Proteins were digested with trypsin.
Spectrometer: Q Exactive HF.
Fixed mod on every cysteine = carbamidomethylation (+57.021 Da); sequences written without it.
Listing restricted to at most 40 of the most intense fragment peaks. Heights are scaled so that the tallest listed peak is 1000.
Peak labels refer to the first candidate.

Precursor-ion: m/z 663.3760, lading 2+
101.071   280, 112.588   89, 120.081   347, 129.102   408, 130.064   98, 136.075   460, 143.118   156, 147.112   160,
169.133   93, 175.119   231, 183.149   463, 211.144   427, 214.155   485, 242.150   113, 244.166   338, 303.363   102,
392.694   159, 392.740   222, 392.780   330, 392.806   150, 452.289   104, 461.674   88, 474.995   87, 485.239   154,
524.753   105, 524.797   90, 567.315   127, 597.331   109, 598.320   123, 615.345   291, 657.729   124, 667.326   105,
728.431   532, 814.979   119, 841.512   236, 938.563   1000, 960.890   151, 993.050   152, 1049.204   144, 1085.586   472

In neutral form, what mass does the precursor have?
Take the m/z, subtract 1.00728, multiply what remains by 2, and you get 1324.737 Da.

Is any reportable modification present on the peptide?
Yes. Modification entry: cyclisation to pyroglutamate on the N-terminus.

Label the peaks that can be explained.
y1 +K at 147.112; y2 +P at 244.166; y5 +QDK at 615.345; y6 +I at 728.431; y7 +L at 841.512; y8 +P at 938.563; b4 at 485.239; b5 +L at 598.320; y1-H2O at 129.102; y5-H2O at 597.331; int. PLIQ at 452.289; int. PLIQD at 567.315; immonium Q at 101.071; immonium Y at 136.075

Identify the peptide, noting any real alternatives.
(pyro)-QYLPLIQDKPK
How sure: very strong
Alternatives: nothing close

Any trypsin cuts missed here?
There are none.

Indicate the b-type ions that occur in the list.
b4 and b5.